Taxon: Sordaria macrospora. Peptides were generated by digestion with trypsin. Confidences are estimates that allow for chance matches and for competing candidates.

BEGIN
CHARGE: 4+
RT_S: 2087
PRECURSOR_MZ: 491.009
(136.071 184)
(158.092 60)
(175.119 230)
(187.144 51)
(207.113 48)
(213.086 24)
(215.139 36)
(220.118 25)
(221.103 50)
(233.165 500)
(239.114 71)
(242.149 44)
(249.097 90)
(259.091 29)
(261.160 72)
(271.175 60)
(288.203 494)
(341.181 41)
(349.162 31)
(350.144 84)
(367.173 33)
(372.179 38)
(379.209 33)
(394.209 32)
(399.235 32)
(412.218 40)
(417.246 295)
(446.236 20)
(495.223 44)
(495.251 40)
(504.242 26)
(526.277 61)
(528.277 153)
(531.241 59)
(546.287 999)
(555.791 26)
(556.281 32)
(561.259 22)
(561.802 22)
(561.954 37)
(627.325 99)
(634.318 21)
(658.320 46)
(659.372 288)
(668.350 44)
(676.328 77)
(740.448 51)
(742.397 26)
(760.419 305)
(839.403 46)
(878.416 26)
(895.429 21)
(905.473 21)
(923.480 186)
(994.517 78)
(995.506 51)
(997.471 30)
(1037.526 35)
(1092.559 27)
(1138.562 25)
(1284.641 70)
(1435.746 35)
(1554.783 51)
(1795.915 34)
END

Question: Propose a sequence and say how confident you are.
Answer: FIQHTPDKAYTIEEIR
Confidence: 99%
Alternative assignments: none

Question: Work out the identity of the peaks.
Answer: y1 at 175.12 | y2 at 288.20 | y3 at 417.25 | y4 at 546.29 | y5 at 659.37 | y6 at 760.42 | y7 at 923.48 | y8 at 994.52 | y12 at 1435.75 | b2 at 261.16 | b4 at 526.28 | b5 at 627.33 | b7 at 839.40 | y1-NH3 at 158.09 | y2-NH3 at 271.18 | y3-H2O at 399.24 | y4-H2O at 528.28 | y7-H2O at 905.47 | y13-H2O at 1554.78 | b11-H2O at 1284.64 | a2 at 233.17 | int(TI-CO) at 187.14 | int(PD) at 213.09 | int(TI) at 215.14 | int(HT-H2O) at 221.10 | int(HT) at 239.11 | int(IQ) at 242.15 | int(EE) at 259.09 | int(PDK) at 341.18 | int(QHT-H2O) at 349.16 | int(QHT) at 367.17 | int(IEE) at 372.18 | int(IQH) at 379.21 | int(PDKA) at 412.22 | int(PDKAYT) at 676.33